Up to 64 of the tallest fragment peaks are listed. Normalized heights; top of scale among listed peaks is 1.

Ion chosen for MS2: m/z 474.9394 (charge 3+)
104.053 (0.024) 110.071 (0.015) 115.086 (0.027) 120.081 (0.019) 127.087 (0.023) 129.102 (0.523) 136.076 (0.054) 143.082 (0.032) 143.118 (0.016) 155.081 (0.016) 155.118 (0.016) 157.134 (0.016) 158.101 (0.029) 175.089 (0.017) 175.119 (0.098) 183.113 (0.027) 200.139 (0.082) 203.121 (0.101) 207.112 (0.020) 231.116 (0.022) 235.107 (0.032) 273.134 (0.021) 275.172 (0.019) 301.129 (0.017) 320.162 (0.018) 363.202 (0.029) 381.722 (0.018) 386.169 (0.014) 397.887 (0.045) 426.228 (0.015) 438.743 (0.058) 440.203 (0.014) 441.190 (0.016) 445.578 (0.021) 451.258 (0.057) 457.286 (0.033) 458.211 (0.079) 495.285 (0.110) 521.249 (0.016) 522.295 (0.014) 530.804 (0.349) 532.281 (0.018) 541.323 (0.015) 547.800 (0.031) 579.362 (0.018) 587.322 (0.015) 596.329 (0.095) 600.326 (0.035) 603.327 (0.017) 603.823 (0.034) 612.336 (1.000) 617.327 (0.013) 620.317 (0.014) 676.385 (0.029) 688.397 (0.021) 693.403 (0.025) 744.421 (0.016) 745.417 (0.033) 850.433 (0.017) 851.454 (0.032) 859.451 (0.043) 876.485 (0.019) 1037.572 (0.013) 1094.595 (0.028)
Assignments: 175.119 -> y1 +R, 381.722 -> y7^2, 876.485 -> y8 +N, 438.743 -> y8^2, 495.285 -> y9^2 +I, 530.804 -> y10^2 +A, 612.336 -> y11^2 +Y, 676.385 -> y12^2 +K, 451.258 -> y12^3, 200.139 -> b2 +AK, 363.202 -> b3 +Y, 596.329 -> b11^2, 541.323 -> y5-17, 745.417 -> y7-17, 859.451 -> y8-17, 522.295 -> y10-17^2, 603.823 -> y11-17^2, 183.113 -> b2-17, 207.112 -> internal YA-28, 235.107 -> internal YA, 120.081 -> imm(F), 136.076 -> imm(Y)
Possible sequences:
- AKYAINGFGRIGR 0.99
Error: +5.1 ppm
Matched intensity: 60%
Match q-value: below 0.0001
Observed mass: 1421.796 Da
Order taken from the database: G7-I11

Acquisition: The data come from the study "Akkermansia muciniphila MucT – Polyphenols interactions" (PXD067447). Organism(s): Akkermansia muciniphila ATCC BAA-835. Recorded for this sample: strain: MucT (ATCC BAA-835); material: cells; medium: basal medium; treatment: vehicle control; time: 12 h. Digestion: trypsin. MS instrument: Orbitrap Exploris 480 | fragmentation: HCD.